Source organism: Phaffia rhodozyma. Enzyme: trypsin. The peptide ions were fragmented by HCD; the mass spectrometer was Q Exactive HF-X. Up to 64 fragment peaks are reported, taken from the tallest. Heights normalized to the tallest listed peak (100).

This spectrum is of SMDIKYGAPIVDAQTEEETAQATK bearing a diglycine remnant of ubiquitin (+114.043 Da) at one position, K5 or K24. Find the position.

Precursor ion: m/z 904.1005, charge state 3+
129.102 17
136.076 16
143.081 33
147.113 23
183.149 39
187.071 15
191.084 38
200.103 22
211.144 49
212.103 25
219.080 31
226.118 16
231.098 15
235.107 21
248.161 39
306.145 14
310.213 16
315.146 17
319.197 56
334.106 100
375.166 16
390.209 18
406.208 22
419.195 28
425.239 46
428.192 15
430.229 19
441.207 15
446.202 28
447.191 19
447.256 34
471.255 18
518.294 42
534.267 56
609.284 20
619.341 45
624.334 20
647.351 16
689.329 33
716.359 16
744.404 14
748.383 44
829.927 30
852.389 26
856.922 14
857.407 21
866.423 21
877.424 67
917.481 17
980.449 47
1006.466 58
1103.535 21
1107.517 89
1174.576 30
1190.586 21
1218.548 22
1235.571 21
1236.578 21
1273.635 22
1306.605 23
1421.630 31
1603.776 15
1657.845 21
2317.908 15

The peptide is SMDIK(+114.04)YGAPIVDAQTEEETAQATK, with the modification on K5. Putting the modification on K5 matches y_8 at 877.424, y_9 at 1006.466 and y_10 at 1107.517; putting it on K24 does not.

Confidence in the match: 99%
Peak labels:
mz,ion
334.106,b_3
1107.517,y_10
877.424,y_8
1006.466,y_9
534.267,K(+114.04)YGA internal
319.197,y_3
211.144,PI internal
980.449,b_8
425.239,PIVD internal
619.341,y_6
748.383,y_7
518.294,y_5
183.149,PI-CO internal
248.161,y_2
191.084,a_2
447.256,y_4
689.329,b_5
219.080,b_2
1421.630,y_13
446.202,b_7-H2O++
419.195,a_4
852.389,b_6
147.113,y_1
1306.605,y_12
200.103,AQ internal
406.208,K(+114.04)Y internal
1218.548,y_11-NH3
1236.578,y_11 M+1
1190.586,b_10
1235.571,y_11
857.407,y_16-NH3++
609.284,y_11-H2O++
624.334,PIVDAQ internal
447.191,b_4
430.229,y_4-NH3
471.255,DIK(+114.04) internal
129.102,y_1-H2O
136.076,Imm-Y
226.118,GAP internal
310.213,PIV internal
231.098,TE internal
187.071,DA internal
1603.776,b_14
856.922,y_16-H2O++